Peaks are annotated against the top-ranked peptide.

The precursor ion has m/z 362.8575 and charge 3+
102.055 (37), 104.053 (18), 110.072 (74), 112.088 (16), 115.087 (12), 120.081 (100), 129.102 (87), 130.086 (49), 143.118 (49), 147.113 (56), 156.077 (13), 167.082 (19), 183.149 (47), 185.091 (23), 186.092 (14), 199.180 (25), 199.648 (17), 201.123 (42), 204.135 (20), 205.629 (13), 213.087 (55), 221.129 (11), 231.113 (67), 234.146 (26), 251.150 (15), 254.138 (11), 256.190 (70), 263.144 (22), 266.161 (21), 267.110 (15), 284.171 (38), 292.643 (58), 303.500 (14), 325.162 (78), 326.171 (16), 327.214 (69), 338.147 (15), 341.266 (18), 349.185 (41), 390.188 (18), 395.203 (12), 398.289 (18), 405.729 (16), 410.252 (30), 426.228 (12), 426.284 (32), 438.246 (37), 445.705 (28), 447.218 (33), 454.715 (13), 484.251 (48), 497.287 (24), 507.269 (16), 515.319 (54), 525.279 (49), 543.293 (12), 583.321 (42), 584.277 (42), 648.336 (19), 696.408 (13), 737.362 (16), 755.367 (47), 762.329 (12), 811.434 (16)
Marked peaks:
147.11  y1
204.14  y2
447.22  y4
584.28  y5
292.64  y5^2
349.19  y6^2
405.73  y7^2
129.10  y1-H2O
130.09  y1-NH3
737.36  b6-NH3
102.06  a1
110.07  imm H
120.08  imm F
Candidates, best first:
- EFLLHNEGK (confidence 0.99)
Modifications: none; Elemental formula: C49H75N13O15; Calculated mass: 1085.5506 Da; Precursor error: +0.1 ppm; Explained intensity: 31%; Backbone bonds with an ion: 6 of 8; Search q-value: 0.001; Protein's organism: Mus musculus; Residues whose order the peaks leave open: E1-F2, N6-E7
Apparently also in the isolation window: EGRLSPDIVAEHK [z=4] - y2 284.17, y4 484.25, b5 543.29, y5 583.32, y6 696.41, b7 755.37, y7 811.43

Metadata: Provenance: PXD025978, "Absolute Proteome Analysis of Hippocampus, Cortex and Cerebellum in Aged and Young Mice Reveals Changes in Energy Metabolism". This one is from Mus musculus. The sample: strain: C57BL/10J; extract: SDS lysate, MED FASP LysC and trypsin digest. Proteolysis: trypsin. For these measurements the instrument was Q Exactive HF and fragmentation was done by HCD.